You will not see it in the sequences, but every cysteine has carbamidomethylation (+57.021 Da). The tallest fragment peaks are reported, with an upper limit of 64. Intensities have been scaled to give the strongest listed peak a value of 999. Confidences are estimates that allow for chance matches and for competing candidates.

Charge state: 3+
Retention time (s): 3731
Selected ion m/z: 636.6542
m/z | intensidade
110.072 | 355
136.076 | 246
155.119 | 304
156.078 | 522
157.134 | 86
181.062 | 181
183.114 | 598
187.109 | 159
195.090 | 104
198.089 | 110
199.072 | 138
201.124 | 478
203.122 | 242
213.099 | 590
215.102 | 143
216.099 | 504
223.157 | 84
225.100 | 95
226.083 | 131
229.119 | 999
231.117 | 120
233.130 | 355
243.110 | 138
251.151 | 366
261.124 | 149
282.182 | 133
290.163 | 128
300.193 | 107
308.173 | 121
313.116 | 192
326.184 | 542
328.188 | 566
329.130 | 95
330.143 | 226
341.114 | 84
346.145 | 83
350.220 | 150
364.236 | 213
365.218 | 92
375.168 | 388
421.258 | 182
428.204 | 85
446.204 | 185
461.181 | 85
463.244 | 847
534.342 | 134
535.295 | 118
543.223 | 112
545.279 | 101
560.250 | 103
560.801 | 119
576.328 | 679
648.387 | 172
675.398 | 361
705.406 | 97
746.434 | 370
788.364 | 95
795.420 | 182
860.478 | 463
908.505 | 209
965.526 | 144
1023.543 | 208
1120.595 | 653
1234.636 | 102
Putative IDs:
1) LDVMSQNPYNAVIHLGH [0.99]
PTMs: none | Formula: C84H130N24O25S | Theoretical neutral mass: 1906.9360 Da | Explained intensity: 77% | Species: Homo sapiens | Precursor neutral mass: 1906.941 Da
Identified fragments:
| m/z | ion |
|---|---|
| 229.119 | b2 |
| 463.244 | y4 |
| 576.328 | y5 |
| 1120.595 | y10 |
| 213.099 | y2 |
| 328.188 | b3 |
| 326.184 | y3 |
| 156.078 | y1 |
| 216.099 | internal-SQ |
| 201.124 | a2 |
| 860.478 | y8 |
| 375.168 | internal-NPY |
| 746.434 | y7 |
| 251.151 | internal-IH |
| 675.398 | y6 |
| 110.072 | Imm-H |
| 233.130 | internal-PY-CO |
| 136.076 | Imm-Y |
| 203.122 | internal-VM-CO |
| 330.143 | internal-SQN |
| 364.236 | internal-IHL |
| 1023.543 | y9 |
| 446.204 | internal-PYNA |
| 421.258 | internal-AVIH |
| 187.109 | internal-DV-CO |
| 350.220 | internal-VIH |
| 261.124 | internal-PY |
| 215.102 | internal-DV |
| 243.110 | internal-QN |
| 308.173 | y3-H2O |
| 231.117 | internal-VM |
| 560.801 | y10(2+) |
| 198.089 | internal-SQ-H2O |
| 300.193 | a3 |
| 195.090 | y2-H2O |
| 1234.636 | y11 |
| 788.364 | b7 |
| 461.181 | internal-MSQN |
| 223.157 | internal-IH-CO |
| 346.145 | internal-DVM |

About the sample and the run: Species of origin: Homo sapiens. Fragmentation mode: HCD.